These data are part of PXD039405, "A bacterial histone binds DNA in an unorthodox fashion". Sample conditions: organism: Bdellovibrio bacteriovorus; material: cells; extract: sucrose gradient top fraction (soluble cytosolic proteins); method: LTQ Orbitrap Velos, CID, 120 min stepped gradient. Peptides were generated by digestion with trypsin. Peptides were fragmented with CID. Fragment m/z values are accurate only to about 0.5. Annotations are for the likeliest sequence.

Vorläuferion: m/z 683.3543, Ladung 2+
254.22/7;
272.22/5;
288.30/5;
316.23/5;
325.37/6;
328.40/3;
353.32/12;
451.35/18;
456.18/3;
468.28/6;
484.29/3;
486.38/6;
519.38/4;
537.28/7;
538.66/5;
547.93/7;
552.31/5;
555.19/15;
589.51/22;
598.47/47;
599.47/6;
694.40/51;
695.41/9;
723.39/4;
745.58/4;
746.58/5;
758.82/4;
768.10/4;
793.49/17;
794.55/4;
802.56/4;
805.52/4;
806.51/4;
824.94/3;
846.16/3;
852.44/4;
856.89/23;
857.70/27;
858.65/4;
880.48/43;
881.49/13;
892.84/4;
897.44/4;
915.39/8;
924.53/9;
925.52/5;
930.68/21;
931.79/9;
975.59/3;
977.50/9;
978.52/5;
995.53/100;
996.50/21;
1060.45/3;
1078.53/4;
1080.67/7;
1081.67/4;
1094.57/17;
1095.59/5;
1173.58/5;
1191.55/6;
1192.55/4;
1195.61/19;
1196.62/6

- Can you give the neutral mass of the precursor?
  1364.694 Da, i.e. (m/z − 1.00728) × 2.

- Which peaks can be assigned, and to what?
  288.30 = y2 +IR | 451.35 = y3 +Y | 694.40 = y5 +NE | 793.49 = y6 +V | 880.48 = y7 +S | 995.53 = y8 +D | 1094.57 = y9 +V | 547.93 = y9^2 | 1195.61 = y10 +T | 598.47 = y10^2 | 272.22 = b3 +AVT | 486.38 = b5 +VD | 915.39 = b9 | 1078.53 = b10 +Y | 1191.55 = b11 +I | 977.50 = y8-18 | 589.51 = y10-18^2 | 254.22 = b3-18 | 353.32 = b4-18 | 468.28 = b5-18 | 555.19 = b6-18 | 897.44 = b9-18 | 1060.45 = b10-18 | 1173.58 = b11-18 | 695.41 = y5+i | 794.55 = y6+i | 881.49 = y7+i | 996.50 = y8+i | 1095.59 = y9+i | 1192.55 = b11+i | 1196.62 = y10+i

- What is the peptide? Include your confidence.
  AVTVDSVNEYIR
Conf.: 99%
Close rivals: none in contention